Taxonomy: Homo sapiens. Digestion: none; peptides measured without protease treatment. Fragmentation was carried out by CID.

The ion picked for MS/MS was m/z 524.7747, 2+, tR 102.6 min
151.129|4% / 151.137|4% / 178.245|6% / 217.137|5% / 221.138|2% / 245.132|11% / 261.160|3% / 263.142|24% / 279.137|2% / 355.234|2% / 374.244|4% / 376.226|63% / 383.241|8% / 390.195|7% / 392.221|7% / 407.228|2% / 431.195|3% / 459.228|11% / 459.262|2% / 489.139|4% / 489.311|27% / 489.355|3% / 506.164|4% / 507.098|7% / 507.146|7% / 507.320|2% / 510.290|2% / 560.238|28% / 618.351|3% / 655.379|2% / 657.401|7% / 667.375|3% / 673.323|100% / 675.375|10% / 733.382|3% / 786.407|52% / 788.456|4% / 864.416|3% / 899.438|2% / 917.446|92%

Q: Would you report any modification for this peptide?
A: No, nothing to report.

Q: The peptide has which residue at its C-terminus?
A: Leucine or isoleucine (L/I).

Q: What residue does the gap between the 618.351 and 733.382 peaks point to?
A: With a residue mass of 115.027, aspartate (D) matches the gap of 115.031.

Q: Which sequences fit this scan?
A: ALMDEILML (99%)

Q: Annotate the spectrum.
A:
| m/z | ion |
|---|---|
| 245.132 | y2-H2O |
| 263.142 | y2 |
| 376.226 | y3 |
| 431.195 | b4 |
| 489.311 | y4 |
| 560.238 | b5 |
| 618.351 | y5 |
| 673.323 | b6 |
| 733.382 | y6 |
| 786.407 | b7 |
| 864.416 | y7 |
| 899.438 | b8-H2O |
| 917.446 | b8 |